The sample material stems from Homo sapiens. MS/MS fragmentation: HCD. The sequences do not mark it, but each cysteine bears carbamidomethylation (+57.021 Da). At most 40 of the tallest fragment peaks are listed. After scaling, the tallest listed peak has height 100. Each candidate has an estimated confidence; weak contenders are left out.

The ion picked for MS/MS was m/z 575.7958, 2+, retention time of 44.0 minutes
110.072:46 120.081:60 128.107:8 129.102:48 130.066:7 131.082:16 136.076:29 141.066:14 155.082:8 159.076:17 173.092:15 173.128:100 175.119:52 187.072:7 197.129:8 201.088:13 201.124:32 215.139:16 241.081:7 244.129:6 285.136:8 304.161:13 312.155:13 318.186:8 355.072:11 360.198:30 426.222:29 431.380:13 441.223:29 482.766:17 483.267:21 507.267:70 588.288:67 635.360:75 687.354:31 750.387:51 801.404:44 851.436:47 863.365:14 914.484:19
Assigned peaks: 175.12 = y1 +R | 360.20 = y3 +GQ | 507.27 = y4 +F | 635.36 = y5 +K | 318.19 = y5²⁺ | 750.39 = y6 +D | 851.44 = y7 +T | 426.22 = y7²⁺ | 482.77 = y8²⁺ +I | 187.07 = b2 +AD | 159.08 = a2 | 197.13 = int(IT-H2O) | 215.14 = int(IT) | 244.13 = int(DK) | 120.08 = immonium F
Ranked matches:
  ADITDKFGQR, very strong, 99%
Mods: none
Elemental formula: C49H79N15O17
Monoisotopic mass: 1149.5778 Da
Precursor error: -0.7 ppm
Matched intensity: 44%
Cleavages seen: 7 of 9
Protein: Guanine deaminase (GDA, Q9Y2T3)
Location: 154-163
Organism: Homo sapiens
Precursor neutral mass: 1149.577 Da
Order taken from the database: A1-D2, G8-Q9